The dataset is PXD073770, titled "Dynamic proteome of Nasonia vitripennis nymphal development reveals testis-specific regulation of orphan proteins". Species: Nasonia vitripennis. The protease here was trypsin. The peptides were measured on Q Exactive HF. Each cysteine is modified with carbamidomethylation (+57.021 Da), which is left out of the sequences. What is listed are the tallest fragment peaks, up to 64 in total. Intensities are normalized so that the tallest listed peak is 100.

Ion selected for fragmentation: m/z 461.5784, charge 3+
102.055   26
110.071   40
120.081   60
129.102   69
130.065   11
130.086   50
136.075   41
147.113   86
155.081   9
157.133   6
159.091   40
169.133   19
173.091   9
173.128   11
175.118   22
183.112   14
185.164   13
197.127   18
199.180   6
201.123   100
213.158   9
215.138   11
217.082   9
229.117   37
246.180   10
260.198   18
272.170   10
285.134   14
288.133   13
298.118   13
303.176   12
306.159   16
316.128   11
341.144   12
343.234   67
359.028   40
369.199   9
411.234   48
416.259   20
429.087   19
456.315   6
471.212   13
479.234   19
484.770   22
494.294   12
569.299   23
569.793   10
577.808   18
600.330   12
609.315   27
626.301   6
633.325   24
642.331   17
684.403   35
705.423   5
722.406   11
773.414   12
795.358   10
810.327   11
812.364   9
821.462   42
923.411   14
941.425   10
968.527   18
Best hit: VEWFHNNLPVK [99%]
Formula: C66H95N17O16 | Calculated mass: 1381.7143 Da | Precursor mass error: -0.6 ppm | Observed mass: 1381.713 Da
Peak annotations:
- y1, 147.113
- y2, 246.180
- y3, 343.234
- y4, 456.315
- y6, 684.403
- y7, 821.462
- y7(2+), 411.234
- y8, 968.527
- y8(2+), 484.770
- y9(2+), 577.808
- y10(2+), 642.331
- b2, 229.117
- y1-18, 129.102
- y1-17, 130.086
- y9-17(2+), 569.299
- y10-18(2+), 633.325
- b6-18, 795.358
- a2, 201.123
- internal PV-28, 169.133
- internal PV, 197.127
- internal FH, 285.134
- internal EW-28, 288.133
- internal EW-18, 298.118
- internal EW, 316.128
- internal WFH, 471.212
- internal HNNL, 479.234
- E immonium, 102.055
- H immonium, 110.071
- F immonium, 120.081
- W immonium, 159.091